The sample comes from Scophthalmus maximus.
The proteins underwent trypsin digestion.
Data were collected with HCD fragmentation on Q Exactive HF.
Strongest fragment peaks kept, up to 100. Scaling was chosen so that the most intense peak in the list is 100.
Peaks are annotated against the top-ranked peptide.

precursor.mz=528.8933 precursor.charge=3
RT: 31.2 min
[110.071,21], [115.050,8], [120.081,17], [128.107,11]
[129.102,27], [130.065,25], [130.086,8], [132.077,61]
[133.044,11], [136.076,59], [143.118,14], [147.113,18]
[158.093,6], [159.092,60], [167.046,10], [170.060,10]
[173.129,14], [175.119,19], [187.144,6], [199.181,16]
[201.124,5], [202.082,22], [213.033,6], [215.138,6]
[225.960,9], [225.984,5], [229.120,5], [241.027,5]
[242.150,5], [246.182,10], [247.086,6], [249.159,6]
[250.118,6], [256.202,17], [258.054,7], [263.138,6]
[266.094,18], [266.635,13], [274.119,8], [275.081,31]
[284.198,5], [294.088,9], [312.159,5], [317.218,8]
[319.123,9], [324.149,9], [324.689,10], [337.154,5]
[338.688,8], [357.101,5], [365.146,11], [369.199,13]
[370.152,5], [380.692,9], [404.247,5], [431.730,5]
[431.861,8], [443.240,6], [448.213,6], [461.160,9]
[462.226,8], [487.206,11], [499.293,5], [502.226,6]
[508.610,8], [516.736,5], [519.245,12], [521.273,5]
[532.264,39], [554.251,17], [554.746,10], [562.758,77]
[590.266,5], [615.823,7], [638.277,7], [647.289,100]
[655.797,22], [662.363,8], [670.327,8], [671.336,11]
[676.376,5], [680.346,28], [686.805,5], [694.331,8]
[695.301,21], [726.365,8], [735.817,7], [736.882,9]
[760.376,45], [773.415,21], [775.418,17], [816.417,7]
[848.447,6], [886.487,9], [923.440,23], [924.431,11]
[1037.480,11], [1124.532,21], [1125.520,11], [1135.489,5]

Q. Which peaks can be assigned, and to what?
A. y1 +R 175.119, y2 +H[Carbamidomethyl] 369.199, y3 +Y 532.264, y3++ 266.635, y4 +D 647.289, y4++ 324.149, y5 +L 760.376, y5++ 380.692, y6 +Y 923.440, y6++ 462.226, y7 +N 1037.480, y7++ 519.245, y8++ +S 562.758, y9++ +W 655.797, y10++ +C[Carbamidomethyl] 735.817, b2 +NC[Carbamidomethyl] 275.081, b3 +W 461.160, y1-NH3 158.093, y8-NH3++ 554.251, b2-NH3 258.054, a2 247.086, int(LD-CO) 201.124, int(SN) 202.082, int(LD) 229.120, int(WS) 274.119, int(SNY) 365.146, imm H 110.071, imm C(cam) 133.044, imm Y 136.076, imm W 159.092

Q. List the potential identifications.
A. NC[Carbamidomethyl]WSNYLDYH[Carbamidomethyl]R (high, 90%)

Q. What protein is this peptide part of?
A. Cytochrome c oxidase subunit (LOC118287378, A0A2U9CP18), residues 29 to 39.

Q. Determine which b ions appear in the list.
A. b2 and b3.

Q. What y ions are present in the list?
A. y1, y2, y3, y4, y5, y6, y7, y8, y9 and y10.

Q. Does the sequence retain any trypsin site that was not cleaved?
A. Missed sites: 0.